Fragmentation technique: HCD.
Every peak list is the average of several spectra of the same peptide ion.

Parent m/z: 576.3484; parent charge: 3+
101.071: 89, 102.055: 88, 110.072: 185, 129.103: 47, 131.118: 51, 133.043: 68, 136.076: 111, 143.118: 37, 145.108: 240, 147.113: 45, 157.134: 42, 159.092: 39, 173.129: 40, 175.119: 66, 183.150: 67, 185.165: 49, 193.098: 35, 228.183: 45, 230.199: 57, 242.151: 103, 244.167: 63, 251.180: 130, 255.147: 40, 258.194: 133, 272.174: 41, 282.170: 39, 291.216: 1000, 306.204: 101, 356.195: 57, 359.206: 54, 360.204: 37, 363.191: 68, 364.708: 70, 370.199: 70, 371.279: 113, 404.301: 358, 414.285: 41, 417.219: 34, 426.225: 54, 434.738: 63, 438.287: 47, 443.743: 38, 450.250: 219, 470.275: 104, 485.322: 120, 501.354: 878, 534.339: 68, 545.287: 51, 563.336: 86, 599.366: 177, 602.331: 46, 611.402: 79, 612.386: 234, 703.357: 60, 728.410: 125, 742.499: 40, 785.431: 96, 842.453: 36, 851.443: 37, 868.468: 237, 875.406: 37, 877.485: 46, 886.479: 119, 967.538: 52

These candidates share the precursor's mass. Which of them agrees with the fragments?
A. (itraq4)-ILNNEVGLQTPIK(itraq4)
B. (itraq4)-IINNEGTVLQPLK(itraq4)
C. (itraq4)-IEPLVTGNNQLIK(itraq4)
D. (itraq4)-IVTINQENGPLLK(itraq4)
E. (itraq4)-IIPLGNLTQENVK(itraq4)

Choice B, (itraq4)-IINNEGTVLQPLK(itraq4). b and y ion matches: 9 for A, 12 for B, 3 for C, 3 for D and 4 for E.

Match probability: 0.99
Peak identities: 291.22 (y1), 501.35 (y3), 404.30 (y2), 145.11 (tag ion), 868.47 (b7-H2O), 612.39 (y4-NH3), 599.37 (b4), 258.19 (b1), 251.18 (y3++), 728.41 (b5), 485.32 (b3), 886.48 (b7), 371.28 (b2), 242.15 (int. LQ), 785.43 (b6), 101.07 (imm. Q), 102.06 (imm. E), 611.40 (y4-H2O), 230.20 (a1), 967.54 (b8-H2O), 742.50 (y5)